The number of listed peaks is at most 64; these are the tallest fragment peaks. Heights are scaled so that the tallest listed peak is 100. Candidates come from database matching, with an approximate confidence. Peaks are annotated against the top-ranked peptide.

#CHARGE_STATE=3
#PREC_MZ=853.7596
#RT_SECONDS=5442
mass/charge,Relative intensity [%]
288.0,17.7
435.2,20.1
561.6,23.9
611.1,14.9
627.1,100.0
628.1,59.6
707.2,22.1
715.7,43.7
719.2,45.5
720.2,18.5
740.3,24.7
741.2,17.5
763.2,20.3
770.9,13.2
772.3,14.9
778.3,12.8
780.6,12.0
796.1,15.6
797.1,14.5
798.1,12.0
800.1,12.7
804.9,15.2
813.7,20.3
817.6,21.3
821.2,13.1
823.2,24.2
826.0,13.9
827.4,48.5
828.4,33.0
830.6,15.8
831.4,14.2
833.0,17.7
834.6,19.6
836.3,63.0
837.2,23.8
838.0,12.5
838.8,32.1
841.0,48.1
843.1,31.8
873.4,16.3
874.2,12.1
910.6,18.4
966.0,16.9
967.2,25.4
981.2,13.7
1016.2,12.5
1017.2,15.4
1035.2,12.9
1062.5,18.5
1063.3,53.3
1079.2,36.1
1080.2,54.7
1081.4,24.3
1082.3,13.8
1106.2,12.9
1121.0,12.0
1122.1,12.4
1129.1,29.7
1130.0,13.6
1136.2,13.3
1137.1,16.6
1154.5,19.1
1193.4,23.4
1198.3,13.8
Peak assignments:
435.2: y3
719.2: y6
611.1: y11^2
715.7: y13^2
772.3: y14^2
1016.2: b9
1063.3: b20^2
1193.4: b22^2
873.4: y16^2 or a8
720.2: y6 M+1
Leading candidate: SYFTDSLSDLPIVSGEEGNLFIR, 90%
Modifications: none; Formula: C115H175N27O39; Theoretical neutral mass: 2558.2540 Da; Backbone bonds with an ion: 6 of 22; Precursor neutral mass: 2558.257 Da

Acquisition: Peptides were generated by digestion with trypsin. For these spectra the fragmentation method was CID. MS2 resolution: low (0.5 m/z tolerance).